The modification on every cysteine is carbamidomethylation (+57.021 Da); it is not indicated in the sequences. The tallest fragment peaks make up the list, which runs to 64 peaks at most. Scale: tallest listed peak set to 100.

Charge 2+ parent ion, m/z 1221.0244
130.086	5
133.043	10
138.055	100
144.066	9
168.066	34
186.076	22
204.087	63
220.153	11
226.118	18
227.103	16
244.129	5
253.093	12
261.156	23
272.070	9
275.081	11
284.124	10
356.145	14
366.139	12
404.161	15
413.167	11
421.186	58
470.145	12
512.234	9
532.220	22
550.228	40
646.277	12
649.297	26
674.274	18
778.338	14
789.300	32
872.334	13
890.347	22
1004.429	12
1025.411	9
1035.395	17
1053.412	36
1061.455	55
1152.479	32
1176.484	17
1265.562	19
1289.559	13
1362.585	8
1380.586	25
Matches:
1. ATFGCHDTYVLDGPEEVECNK	99%
Mods: only the fixed ones | Calculated monoisotopic mass: 2440.0311 Da | Error: +1.3 ppm | Explained intensity: 69% | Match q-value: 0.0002 | Taxon: Equus caballus | Order taken from the database: A1-H6, P14-E15, N20-K21
Fragment ions: 421.186 [y3] | 1061.455 [y9] | 550.228 [y4] | 1053.412 [b9] | 789.300 [b7] | 1152.479 [b10] | 649.297 [y5] | 1380.586 [b12] | 261.156 [y2] | 890.347 [b8] | 532.220 [y4-H2O] | 1265.562 [b11] | 674.274 [b6] | 1035.395 [b9-H2O] | 1176.484 [y10] | 227.103 [int. PE] | 404.161 [y3-NH3] | 356.145 [int. PEE] | 778.338 [y6] | 872.334 [b8-H2O] | 1289.559 [y11] | 646.277 [a6] | 470.145 [int. GCHD] | 253.093 [int. HD] | 1004.429 [y8] | 275.081 [int. CN] | 413.167 [int. GPEE] | 133.043 [Imm-C(cam)] | 284.124 [int. GPE] | 1025.411 [a9] | 1362.585 [b12-H2O] | 244.129 [y2-NH3] | 130.086 [y1-NH3]

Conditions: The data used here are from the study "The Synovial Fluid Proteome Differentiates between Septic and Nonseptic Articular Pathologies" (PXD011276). Species of origin: Equus caballus. Protease used: trypsin. Acquisition was done on Q Exactive.